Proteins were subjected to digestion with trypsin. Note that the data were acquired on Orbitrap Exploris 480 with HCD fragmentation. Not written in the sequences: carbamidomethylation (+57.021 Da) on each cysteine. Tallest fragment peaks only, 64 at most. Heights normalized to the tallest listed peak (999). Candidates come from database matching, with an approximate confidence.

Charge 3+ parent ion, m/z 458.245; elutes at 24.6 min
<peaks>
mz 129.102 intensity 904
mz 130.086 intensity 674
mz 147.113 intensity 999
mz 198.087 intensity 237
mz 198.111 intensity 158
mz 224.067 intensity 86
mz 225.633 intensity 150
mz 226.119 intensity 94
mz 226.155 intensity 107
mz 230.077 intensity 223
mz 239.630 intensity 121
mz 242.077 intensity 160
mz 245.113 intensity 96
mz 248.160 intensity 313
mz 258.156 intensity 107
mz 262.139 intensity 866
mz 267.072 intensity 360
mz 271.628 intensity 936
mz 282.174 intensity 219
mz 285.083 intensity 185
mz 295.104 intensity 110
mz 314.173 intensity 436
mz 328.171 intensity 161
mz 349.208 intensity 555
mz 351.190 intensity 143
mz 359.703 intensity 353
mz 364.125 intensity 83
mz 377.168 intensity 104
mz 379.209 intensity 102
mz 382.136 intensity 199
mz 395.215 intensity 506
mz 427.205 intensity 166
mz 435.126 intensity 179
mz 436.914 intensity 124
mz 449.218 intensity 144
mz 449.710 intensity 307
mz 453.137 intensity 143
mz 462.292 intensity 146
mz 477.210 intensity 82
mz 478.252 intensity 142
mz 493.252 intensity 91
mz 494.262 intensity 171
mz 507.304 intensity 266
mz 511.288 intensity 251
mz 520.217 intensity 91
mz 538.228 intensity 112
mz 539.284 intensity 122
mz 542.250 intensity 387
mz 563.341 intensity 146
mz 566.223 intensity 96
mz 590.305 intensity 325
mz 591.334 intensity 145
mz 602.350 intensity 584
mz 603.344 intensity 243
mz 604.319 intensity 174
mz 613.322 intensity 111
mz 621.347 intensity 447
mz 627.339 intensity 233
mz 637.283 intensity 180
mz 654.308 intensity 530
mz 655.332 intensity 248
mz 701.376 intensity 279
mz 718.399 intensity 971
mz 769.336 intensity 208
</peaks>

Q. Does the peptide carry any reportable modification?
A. Yes, oxidation on M4.

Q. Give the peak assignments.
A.
147.113 → y1 +K
507.304 → y4 +GFR
621.347 → y5 +N
718.399 → y6 +P
359.703 → y6++
258.156 → b2 +TR
395.215 → b3 +H
198.111 → b3++
542.250 → b4 +M[+15.9949]
271.628 → b4++
655.332 → b5 +L
328.171 → b5++
129.102 → y1-H2O
130.086 → y1-NH3
604.319 → y5-NH3
701.376 → y6-NH3
351.190 → y6-NH3++
478.252 → b4-CH4SO
591.334 → b5-CH4SO
627.339 → a5
436.914 → precursor-CH4SO+++

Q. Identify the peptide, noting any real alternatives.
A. TRHM[+15.9949]LPNGFRK
ID confidence: almost certain